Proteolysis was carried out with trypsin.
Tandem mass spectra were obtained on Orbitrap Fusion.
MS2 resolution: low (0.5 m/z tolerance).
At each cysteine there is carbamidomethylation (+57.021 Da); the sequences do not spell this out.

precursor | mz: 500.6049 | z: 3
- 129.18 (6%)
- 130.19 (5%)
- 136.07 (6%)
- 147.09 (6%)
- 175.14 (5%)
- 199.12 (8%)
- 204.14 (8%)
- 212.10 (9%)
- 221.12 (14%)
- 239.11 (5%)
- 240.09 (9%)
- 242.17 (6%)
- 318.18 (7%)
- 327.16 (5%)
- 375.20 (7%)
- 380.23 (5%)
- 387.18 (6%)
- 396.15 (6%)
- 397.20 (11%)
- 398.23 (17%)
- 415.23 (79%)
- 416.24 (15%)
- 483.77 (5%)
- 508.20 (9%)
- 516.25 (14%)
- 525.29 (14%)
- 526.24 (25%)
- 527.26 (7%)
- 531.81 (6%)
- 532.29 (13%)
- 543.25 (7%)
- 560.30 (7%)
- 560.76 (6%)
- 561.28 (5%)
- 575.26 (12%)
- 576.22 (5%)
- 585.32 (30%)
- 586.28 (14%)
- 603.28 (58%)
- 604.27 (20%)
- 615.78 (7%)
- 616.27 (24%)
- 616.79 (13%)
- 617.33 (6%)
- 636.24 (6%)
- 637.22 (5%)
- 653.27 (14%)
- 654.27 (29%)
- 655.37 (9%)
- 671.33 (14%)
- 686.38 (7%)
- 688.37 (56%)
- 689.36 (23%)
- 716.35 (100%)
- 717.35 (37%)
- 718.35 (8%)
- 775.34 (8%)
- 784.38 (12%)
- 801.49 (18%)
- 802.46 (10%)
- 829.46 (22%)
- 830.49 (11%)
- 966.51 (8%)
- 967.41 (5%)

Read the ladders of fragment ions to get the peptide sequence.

The precursor's neutral mass is 1498.793 Da, given m/z 500.6049 and charge 3+.

y series (read from the C-terminus; start 19.018, water plus a proton):
y1 147.09: +128.07 = K/Q
y2 204.14: +57.05 = G
y3 318.18: +114.04 = N
y4 415.23: +97.05 = P
y6 671.33: +256.10 = tentatively K/Q + K/Q
y7 784.38: +113.05 = L/I
The gap from the last y ion to the whole peptide (MH+) is 715.42, which corresponds to unidentified residues

Take a proton (1.007) as the start and read the b series from the N-terminus:
b? 387.18: +386.17 = unidentified residues
b? 516.25: +129.07 = E
b? 603.28: +87.03 = S
b? 716.35: +113.07 = L/I
b? 829.46: +113.11 = L/I

Putting the steps together: <386.17>ESLL<256.10>PNG(K/Q). This is not a full sequence. Leu and Ile weigh the same, so both are written L.

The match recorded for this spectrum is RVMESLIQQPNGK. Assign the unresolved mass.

Gap 386.17 -> RVM (386.210)
Gap 256.10 -> QQ (256.117)
Peptide mass: 1498.793 Da (calculated).

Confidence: 0.99
Fragment ions:
147.09: y1
204.14: y2
318.18: y3
415.23: y4
671.33: y6
784.38: y7
387.18: b3
516.25: b4
603.28: b5
716.35: b6
829.46: b7
397.20: y4-H2O
398.23: y4-NH3
525.29: y5-H2O
526.24: y5-NH3
654.27: y6-NH3
966.51: y9-H2O
483.77: y9-H2O++
239.11: b2-NH3
585.32: b5-H2O
575.26: a5
416.24: y4 M+1
527.26: y5-NH3 M+1
604.27: b5 M+1
655.37: y6-NH3 M+1
717.35: b6 M+1
830.49: b7 M+1
967.41: y9-H2O M+1